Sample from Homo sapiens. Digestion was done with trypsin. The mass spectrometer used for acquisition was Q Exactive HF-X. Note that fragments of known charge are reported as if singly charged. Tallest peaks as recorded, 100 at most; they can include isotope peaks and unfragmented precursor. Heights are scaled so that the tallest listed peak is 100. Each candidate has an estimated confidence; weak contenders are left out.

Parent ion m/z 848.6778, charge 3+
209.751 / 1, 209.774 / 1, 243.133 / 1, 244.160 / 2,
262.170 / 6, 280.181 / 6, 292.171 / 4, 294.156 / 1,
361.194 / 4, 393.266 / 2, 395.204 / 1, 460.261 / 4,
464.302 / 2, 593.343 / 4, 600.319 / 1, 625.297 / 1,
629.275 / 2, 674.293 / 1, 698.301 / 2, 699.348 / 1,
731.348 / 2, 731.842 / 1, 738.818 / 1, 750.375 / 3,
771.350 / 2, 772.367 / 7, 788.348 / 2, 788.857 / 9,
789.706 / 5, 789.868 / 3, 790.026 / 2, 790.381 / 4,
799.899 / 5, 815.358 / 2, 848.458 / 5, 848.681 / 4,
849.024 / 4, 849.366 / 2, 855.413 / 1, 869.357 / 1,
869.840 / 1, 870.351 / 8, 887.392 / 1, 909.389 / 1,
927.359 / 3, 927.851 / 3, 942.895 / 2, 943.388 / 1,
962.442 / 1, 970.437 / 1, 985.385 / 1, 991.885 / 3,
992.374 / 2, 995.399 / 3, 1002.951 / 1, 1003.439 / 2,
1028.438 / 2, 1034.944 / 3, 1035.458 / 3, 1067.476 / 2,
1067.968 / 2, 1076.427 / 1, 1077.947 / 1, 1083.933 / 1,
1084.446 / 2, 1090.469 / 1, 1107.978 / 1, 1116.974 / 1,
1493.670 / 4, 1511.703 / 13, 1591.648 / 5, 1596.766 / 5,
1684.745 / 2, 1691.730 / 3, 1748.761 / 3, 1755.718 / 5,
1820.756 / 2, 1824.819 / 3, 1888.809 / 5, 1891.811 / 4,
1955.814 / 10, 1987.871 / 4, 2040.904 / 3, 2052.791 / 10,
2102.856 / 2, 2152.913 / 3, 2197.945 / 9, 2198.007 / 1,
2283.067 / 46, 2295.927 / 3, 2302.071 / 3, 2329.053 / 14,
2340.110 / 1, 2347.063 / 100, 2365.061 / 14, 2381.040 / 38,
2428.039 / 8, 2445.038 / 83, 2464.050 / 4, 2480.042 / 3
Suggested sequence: R(+6.02)ES(+79.97)VAS(+79.97)GDDR(+6.02)AEEDM(+15.99)DEAIEK(+4.03) (very high, 99%)
Modified residues: a heavy SILAC label on R1, phosphorylation on S3, phosphorylation on S6, a heavy SILAC label on R10, oxidation on M15 and a SILAC label on K21; Calculated monoisotopic mass: 2543.0113 Da; Precursor error: +0.1 ppm; Bonds covered: 12 of 20; Protein: Microtubule-associated protein 1B (MAP1B, P46821); Location: 990-1010; Organism: Homo sapiens; Measured neutral mass: 2543.012 Da
Annotation: 788.857 -> y13++; 870.351 -> b8-H3PO4; 280.181 -> y2; 262.170 -> y2-H2O; 1591.648 -> b14-H3PO4; 1888.809 -> y17-H3PO4; 361.194 -> b3-H3PO4; 460.261 -> b4-H3PO4; 848.681 -> precursor+++; 292.171 -> b2; 1987.871 -> y18-H3PO4; 593.343 -> y5; 991.885 -> b17-H3PO4++; 1748.761 -> y15; 927.359 -> b16-H3PO4++; 2295.927 -> b20-H3PO4; 1691.730 -> y14; 731.348 -> y12++; 393.266 -> y3; 464.302 -> y4; 698.301 -> b6-H3PO4; 629.275 -> b5; 674.293 -> b12-H3PO4++; 855.413 -> y7; 970.437 -> y8; 738.818 -> b13-H3PO4++; 1083.933 -> b19-H3PO4++; 869.840 -> b15-H3PO4++; 699.348 -> y12-CH4SO++; 1077.947 -> y19-H3PO4++; 909.389 -> y16-H3PO4++